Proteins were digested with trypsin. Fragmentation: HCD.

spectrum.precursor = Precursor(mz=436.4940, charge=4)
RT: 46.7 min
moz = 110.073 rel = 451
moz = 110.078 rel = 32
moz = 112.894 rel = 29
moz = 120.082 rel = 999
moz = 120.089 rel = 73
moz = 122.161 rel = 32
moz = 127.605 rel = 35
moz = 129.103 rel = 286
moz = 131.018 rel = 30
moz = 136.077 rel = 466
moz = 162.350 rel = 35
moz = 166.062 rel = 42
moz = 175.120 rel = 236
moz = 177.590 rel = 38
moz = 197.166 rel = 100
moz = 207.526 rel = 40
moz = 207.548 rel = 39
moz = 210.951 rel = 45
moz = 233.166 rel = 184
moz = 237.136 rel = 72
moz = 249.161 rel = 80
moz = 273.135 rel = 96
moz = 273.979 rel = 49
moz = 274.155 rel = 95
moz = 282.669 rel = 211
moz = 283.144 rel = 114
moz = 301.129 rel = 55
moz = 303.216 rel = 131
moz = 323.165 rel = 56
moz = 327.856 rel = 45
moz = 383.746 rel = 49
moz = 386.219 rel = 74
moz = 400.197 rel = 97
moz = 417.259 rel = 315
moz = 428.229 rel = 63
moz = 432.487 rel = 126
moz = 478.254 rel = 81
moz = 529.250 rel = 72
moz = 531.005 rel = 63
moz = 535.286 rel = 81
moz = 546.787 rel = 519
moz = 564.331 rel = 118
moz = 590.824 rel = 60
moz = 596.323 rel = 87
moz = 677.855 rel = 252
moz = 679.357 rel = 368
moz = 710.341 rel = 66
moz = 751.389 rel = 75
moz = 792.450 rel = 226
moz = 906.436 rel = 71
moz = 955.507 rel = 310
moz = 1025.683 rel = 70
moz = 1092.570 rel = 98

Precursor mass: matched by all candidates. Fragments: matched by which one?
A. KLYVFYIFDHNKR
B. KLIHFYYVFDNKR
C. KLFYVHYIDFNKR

C fits best. b and y ions with a match: 6 for A, 5 for B and 14 for C.

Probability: 0.99
Fragment ions: 120.082 imm F; 546.787 y_8 2+; 136.077 imm Y; 110.073 imm H; 679.357 y_5; 417.259 y_3; 955.507 y_7; 677.855 y_10 2+; 175.120 y_1; 792.450 y_6; 282.669 y_4 2+; 303.216 y_2; 564.331 y_4; 1092.570 y_8; 273.135 HY-CO internal; 274.155 y_4-NH3 2+; 596.323 y_9 2+; 478.254 y_7 2+; 751.389 y_11 2+; 386.219 b_6-NH3 2+; 237.136 VH internal; 301.129 HY internal